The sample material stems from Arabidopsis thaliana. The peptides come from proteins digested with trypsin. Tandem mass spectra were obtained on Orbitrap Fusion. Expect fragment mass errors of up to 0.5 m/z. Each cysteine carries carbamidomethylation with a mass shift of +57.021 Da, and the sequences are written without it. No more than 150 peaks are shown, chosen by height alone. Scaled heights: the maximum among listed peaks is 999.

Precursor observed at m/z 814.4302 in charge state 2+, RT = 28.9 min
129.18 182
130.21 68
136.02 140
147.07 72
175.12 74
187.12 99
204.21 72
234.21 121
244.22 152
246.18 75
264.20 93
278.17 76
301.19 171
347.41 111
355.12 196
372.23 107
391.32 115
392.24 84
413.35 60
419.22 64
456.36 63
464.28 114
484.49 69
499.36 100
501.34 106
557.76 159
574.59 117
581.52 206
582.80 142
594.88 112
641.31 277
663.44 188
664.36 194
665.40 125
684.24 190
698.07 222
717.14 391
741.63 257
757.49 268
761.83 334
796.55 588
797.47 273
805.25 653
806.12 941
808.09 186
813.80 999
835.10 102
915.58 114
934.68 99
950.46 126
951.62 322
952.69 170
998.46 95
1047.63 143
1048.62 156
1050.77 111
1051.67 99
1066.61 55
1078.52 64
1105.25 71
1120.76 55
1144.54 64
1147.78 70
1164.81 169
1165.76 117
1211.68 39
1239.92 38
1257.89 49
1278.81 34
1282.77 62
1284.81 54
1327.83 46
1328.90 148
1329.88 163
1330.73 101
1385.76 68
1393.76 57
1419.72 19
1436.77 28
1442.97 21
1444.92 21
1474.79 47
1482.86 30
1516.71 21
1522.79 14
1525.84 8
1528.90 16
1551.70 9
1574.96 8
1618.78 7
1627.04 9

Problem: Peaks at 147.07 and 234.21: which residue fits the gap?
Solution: The residue matching the gap of 87.14 is serine (S), residue mass 87.03.

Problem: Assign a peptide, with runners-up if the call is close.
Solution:
1) DANYNVTLRPHISK (confidence 99%)

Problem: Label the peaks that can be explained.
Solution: 147.07: y1, 234.21: y2, 347.41: y3, 484.49: y4, 581.52: y5, 951.62: y8, 1050.77: y9, 1164.81: y10, 1327.83: y11, 664.36: y11^2, 187.12: b2, 301.19: b3, 464.28: b4, 1047.63: b9, 1144.54: b10, 698.07: b12^2, 741.63: b13^2, 129.18: y1-H2O, 934.68: y8-NH3, 1147.78: y10-NH3, 805.25: p-H2O^2, 136.02: imm Y, 952.69: y8+i, 1165.76: y10+i

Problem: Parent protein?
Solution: Phosphoenolpyruvate carboxylase 3 (PPC3, Q84VW9), residues 911 to 924; the same sequence is also encoded elsewhere (other genes: 1).

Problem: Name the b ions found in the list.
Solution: b2, b3, b4, b9, b10, b12 and b13.